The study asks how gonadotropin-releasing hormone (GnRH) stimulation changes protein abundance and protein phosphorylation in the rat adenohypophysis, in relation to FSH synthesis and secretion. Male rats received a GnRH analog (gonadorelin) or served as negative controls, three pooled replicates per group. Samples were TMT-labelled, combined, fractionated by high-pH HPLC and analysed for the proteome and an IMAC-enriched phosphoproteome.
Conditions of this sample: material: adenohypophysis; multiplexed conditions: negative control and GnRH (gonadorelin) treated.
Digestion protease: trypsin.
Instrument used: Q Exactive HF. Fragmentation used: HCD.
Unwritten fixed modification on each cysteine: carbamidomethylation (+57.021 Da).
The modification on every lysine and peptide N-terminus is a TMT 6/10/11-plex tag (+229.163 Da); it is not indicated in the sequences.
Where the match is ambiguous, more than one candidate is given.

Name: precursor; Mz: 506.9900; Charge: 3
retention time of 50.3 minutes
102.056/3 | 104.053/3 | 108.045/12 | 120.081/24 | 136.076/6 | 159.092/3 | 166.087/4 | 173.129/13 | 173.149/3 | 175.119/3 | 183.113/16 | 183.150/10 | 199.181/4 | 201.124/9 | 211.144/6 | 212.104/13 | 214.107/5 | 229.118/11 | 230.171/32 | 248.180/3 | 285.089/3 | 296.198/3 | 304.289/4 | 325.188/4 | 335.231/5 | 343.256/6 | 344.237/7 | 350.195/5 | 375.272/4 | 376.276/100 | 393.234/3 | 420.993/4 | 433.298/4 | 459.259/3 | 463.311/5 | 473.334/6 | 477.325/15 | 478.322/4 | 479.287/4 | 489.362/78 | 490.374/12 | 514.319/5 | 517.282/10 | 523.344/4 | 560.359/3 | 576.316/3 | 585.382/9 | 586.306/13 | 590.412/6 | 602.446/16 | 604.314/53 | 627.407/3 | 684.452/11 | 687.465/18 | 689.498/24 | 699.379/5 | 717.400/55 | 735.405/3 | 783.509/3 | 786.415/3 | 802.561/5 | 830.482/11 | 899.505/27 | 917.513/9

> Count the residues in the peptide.
10 residues.

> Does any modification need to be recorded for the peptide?
Negative.

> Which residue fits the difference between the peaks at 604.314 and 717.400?
The residue matching the gap of 113.086 is leucine or isoleucine (L/I), residue mass 113.084.

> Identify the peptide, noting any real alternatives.
1. TGESILSLLK | 99%

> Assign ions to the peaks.
102.06,imm E
173.13,int(SI-CO)
183.11,int(SI-H2O)
201.12,int(SI)
230.17,tag ion
376.28,y1
489.36,y2
517.28,b3
576.32,a4
586.31,b4-H2O
602.45,y3
604.31,b4
717.40,b5
802.56,y5
830.48,b6
899.51,b7-H2O
917.51,b7

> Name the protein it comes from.
Dol-P-Man:Man(5)GlcNAc(2)-PP-Dol alpha-1,3-mannosyltransferase (Alg3, F1M8K7), residues 312 to 321.